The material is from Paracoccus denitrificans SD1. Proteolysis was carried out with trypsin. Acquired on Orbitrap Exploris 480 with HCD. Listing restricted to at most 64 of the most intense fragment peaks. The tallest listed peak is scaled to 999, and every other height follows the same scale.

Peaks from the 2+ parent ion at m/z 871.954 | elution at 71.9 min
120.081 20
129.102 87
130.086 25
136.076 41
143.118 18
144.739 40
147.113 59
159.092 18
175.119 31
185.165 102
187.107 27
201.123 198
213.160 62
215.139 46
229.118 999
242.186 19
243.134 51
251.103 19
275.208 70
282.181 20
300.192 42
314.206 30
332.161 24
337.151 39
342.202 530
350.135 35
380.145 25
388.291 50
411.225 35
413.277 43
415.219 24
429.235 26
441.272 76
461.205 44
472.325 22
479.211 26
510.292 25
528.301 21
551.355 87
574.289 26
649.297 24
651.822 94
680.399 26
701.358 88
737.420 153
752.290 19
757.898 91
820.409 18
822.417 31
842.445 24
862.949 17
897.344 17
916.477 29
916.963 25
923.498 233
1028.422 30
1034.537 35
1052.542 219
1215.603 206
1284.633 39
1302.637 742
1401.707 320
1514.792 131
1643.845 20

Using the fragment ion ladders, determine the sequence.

The precursor m/z of 871.954 at charge 2+ translates to a neutral mass of 1741.893 Da.

Beginning at water plus a proton (19.018), read the y ions from the C-terminus:
y1 147.113: +128.095 = K
y2 275.208: +128.095 = K
y3 388.291: +113.083 = L/I
y4 551.355: +163.064 = Y
y5 680.399: +129.044 = E
y6 737.420: +57.021 = G
y7 923.498: +186.078 = W
y8 1052.542: +129.044 = E
y9 1215.603: +163.061 = Y
y10 1302.637: +87.034 = S
y11 1401.707: +99.070 = V
y12 1514.792: +113.085 = L/I
y13 1643.845: +129.053 = E
Last y ion to whole peptide (MH+): 99.06 = V

The b-ion series, read from the N-terminus, with a start of 1.007 (one proton):
b2 229.118: +228.111 = a gap that may be D + L/I, or E + V, or M + P (this step gives no order)
b3 342.202: +113.084 = L/I
b4 441.272: +99.070 = V
b5 528.301: +87.029 = S
b7 820.409: +292.108 = a gap that may be E + Y (this step gives no order)

The sequence assigned to this spectrum is VEIVSYEWGEYLKK, and its computed mass is 1741.893 Da. The ladders do not distinguish L from I.

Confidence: 99%
Ion assignments: {"147.11": "y1", "275.21": "y2", "388.29": "y3", "551.36": "y4", "680.40": "y5", "737.42": "y6", "923.50": "y7", "1052.54": "y8", "1215.60": "y9", "1302.64": "y10", "651.82": "y10^2+", "1401.71": "y11", "701.36": "y11^2+", "1514.79": "y12", "757.90": "y12^2+", "1643.85": "y13", "822.42": "y13^2+", "229.12": "b2", "342.20": "b3", "441.27": "b4", "528.30": "b5", "820.41": "b7", "129.10": "y1-H2O", "130.09": "y1-NH3", "1034.54": "y8-H2O", "1284.63": "y10-H2O", "510.29": "b5-H2O", "201.12": "a2", "314.21": "a3", "413.28": "a4", "862.95": "precursor-H2O^2+", "185.17": "internal-IV-CO", "187.11": "internal-VS", "213.16": "internal-IV", "215.14": "internal-EI-CO", "242.19": "internal-LK", "243.13": "internal-EI", "251.10": "internal-SY", "282.18": "internal-IVS-H2O", "300.19": "internal-IVS", "350.14": "internal-GEY", "380.15": "internal-SYE", "429.24": "internal-EIVS", "479.21": "internal-VSYE", "136.08": "Y immonium", "159.09": "W immonium"}